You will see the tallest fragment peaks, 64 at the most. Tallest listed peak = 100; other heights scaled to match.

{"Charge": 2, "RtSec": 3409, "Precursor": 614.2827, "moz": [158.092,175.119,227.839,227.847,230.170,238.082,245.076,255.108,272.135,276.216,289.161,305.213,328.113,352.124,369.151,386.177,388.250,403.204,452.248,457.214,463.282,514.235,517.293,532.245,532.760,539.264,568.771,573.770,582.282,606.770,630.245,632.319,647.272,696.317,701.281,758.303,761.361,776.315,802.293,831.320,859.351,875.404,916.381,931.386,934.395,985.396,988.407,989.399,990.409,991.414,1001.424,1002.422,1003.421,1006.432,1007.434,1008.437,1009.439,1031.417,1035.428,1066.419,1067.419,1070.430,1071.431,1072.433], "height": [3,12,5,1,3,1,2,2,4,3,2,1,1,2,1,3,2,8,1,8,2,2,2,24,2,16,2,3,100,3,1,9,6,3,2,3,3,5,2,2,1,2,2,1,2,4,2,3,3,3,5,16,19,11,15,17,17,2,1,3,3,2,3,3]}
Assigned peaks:
y1: 175.119
y2: 289.161
y3: 403.204
y4: 532.245
y5: 647.272
y6: 776.315
b1: 452.248
b3: 696.317
y1-NH3: 158.092
y2-NH3: 272.135
y3-NH3: 386.177
y4-H2O: 514.235
y5-NH3: 630.245
y6-H2O: 758.303
b2-CH4SO: 517.293
b3-CH4SO: 632.319
b4-CH4SO: 761.361
b5-CH4SO: 875.404
b6-H2O: 1035.428
prec-CH4SO++: 582.282
cleaved tag: 305.213
Peptide call: [TMTpro]-M[Oxidation]EDENNR (99%)
Molecular formula: C41[13C]7H79N13[15N]2O20S
Monoisotopic mass: 1226.5522 Da
Backbone bonds with an ion: 6 of 6
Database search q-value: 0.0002
Species: Homo sapiens
Precursor neutral mass: 1226.551 Da
Order taken from the database: none

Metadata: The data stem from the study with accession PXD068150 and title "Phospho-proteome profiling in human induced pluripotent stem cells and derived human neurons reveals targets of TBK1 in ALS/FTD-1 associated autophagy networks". The biological source of the sample is Homo sapiens. Recorded for this sample: method: TMTpro 18-plex, Orbitrap HCD MS2. Proteins were cut into peptides with trypsin. Fragmentation technique: HCD.